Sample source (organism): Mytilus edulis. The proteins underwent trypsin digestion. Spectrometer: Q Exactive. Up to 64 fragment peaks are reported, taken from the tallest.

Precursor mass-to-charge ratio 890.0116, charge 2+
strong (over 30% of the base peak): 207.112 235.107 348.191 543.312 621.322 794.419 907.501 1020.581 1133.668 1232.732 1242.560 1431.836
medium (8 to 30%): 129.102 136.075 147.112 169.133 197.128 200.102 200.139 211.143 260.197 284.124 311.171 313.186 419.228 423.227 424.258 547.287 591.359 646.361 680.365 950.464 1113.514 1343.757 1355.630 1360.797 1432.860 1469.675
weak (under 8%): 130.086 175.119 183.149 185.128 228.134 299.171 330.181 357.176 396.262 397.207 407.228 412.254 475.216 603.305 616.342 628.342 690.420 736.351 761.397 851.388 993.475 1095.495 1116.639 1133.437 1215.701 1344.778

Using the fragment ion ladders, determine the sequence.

With a charge of 2+, the precursor at m/z 890.0116 amounts to 1778.009 Da as a neutral molecule.

y ladder (C-terminus first), start = water + proton (19.018):
y1 147.112: +128.094 = K
y2 260.197: +113.085 = L/I
y ion 543.312: +283.115 = maybe P + W; order not shown
y ion 680.365: +137.053 = H
y ion 794.419: +114.054 = N
y ion 907.501: +113.082 = L/I
y ion 1020.581: +113.080 = L/I
y ion 1133.668: +113.087 = L/I
y ion 1232.732: +99.064 = V
y ion 1360.797: +128.065 = Q
y ion 1431.836: +71.039 = A
Step from the last y ion to MH+: 347.18 = a gap, not read here

The b series goes from the N-terminus, and its starting value is a proton (1.007):
b2 235.107: +234.100 = maybe A + Y, or F + S, or H + P; order not shown
b3 348.191: +113.084 = L/I
b4 419.228: +71.037 = A
b5 547.287: +128.059 = Q
b6 646.361: +99.074 = V

The steps fix {234.100}LAQVLLLNH{283.115}LK, where a mass stands for residues that they leave open. Mass does not tell L from I, so L stands for either.

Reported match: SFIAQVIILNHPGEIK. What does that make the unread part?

234.100 Da is SF, whose residues add up to 234.100.
283.115 Da is PGE, whose residues add up to 283.117.
Whole peptide: calculated 1778.009 Da, measured 1778.009.

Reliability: 99%
Peak labels: y1-H2O (129.10), y1-NH3 (130.09), y1 (147.11), internal IA (185.13), internal AQ (200.10), internal QV-CO (200.14), a2 (207.11), internal QV (228.13), b2 (235.11), y2 (260.20), internal PGE (284.12), internal AQV (299.17), internal IAQ (313.19), b3-H2O (330.18), b3 (348.19), internal PGEI (397.21), internal IAQV (412.25), b4 (419.23), y5 (543.31), b5 (547.29), b6-H2O (628.34), b6 (646.36), y6 (680.37), y7 (794.42), y8 (907.50), y9 (1020.58), y10-NH3 (1116.64), y10 (1133.67), y11-NH3 (1215.70), y11 (1232.73), y12-NH3 (1343.76), y12 (1360.80), y13 (1431.84)
Further peaks fit a co-eluting peptide: IPVNIEYVDDPTFEK, charge 2, m/z 889.95; its peaks: b2 (211.14), b4 (424.26), y5 (621.32), y6 (736.35), y9 (1113.51), y11 (1355.63), y12 (1469.68)